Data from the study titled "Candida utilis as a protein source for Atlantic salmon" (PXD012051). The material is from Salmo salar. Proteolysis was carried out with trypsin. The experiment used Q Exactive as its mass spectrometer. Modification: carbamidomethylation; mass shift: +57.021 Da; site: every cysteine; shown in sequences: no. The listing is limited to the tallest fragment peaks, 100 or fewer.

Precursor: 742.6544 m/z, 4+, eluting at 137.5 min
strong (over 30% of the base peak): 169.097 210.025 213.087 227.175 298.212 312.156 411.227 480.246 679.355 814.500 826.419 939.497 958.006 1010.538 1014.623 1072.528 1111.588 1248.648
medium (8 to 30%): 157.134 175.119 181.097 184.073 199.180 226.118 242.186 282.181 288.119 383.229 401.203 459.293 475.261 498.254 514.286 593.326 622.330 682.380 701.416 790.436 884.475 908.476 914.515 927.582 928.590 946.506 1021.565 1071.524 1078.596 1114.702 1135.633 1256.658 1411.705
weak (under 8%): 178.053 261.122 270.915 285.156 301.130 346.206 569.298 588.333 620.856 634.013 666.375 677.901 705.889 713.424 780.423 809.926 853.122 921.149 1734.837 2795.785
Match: MPAITDALLKFINKYHTAIFGFSVNR
Estimated confidence: 90%
Competing matches: none in contention
PTMs: none
Monoisotopic mass: 2966.5841 Da
Precursor error: +1.5 ppm
Matched intensity: 36%
Protein match: Apolipoprotein B-100 (apoba, A0A1S3SQ44)
Residues: 4050-4075
Protein's organism: Salmo salar
Neutral mass: 2966.588 Da
Residues the ladder does not order: M1-L9, K10-K14, S23-N25
Matched peaks: y7 826.42, y6 679.36, y9 1010.54, y10 1111.59, y8 939.50, y11 1248.65, internal-ALL 298.21, internal-TDA 288.12, internal-PAI 282.18, y4 475.26, internal-AITD 401.20, y17(2+) 1021.57, y5 622.33, internal-PAIT 383.23, internal-PAITD 498.25, b9-18 908.48, y1 175.12, y12 1411.71, b13-18(2+) 705.89